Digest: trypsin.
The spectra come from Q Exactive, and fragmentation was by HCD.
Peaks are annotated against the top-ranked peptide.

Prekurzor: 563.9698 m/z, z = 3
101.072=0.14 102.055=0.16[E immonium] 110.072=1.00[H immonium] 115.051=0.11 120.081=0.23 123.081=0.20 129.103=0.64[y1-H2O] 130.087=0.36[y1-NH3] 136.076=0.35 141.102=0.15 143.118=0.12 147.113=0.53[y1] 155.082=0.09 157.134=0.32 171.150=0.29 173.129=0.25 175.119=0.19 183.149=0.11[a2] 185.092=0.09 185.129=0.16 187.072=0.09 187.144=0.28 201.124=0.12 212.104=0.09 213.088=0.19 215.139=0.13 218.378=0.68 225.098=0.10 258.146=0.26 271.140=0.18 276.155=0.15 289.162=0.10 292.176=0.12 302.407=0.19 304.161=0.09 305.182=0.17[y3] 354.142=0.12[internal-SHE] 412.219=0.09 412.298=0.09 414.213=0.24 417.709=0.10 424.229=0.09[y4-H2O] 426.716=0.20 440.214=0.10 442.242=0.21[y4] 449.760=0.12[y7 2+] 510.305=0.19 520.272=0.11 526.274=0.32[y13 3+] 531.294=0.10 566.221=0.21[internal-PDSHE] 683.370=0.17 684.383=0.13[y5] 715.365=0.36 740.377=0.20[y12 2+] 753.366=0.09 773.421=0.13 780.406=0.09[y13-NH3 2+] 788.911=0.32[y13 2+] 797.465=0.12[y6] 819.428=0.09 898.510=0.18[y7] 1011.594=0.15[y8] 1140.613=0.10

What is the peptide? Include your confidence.
IPDSHEITLK[GG]HGTK
Posterior probability: 99%